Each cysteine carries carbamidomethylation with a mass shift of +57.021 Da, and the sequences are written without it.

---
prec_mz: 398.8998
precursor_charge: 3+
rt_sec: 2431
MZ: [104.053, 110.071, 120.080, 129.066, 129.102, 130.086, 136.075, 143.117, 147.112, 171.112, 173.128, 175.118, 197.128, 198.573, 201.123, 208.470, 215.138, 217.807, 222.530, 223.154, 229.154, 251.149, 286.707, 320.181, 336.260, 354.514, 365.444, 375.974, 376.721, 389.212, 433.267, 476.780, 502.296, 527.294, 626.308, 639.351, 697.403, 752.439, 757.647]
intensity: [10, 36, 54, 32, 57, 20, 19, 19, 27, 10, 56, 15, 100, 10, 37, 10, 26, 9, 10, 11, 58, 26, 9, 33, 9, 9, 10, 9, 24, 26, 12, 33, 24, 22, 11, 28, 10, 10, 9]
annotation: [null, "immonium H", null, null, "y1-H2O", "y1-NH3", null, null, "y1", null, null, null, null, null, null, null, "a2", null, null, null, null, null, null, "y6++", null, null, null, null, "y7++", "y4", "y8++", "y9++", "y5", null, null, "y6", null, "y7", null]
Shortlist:
* EISLLHLGANK [0.99]
PTMs: none | Formula: C53H91N15O16 | Precursor mass error: +0.6 ppm | Share of listed intensity explained: 38% | Bond coverage: 7 of 10 | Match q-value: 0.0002 | Protein: Probable serine/threonine-protein kinase samkC (LOC116293472, A0A6P8HVU1) | Residues whose order the peaks leave open: E1-I2, G8-N10

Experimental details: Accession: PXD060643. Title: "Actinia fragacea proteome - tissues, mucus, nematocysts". The sample analysed here came from Actinia fragacea. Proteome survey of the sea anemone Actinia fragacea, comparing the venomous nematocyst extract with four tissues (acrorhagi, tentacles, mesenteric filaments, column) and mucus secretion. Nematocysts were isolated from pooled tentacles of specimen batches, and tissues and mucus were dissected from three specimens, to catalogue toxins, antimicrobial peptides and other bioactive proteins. Sample details: extract: SDT buffer protein extract, trypsin digest. Digestion protease: trypsin. Which instrument? Q Exactive HF.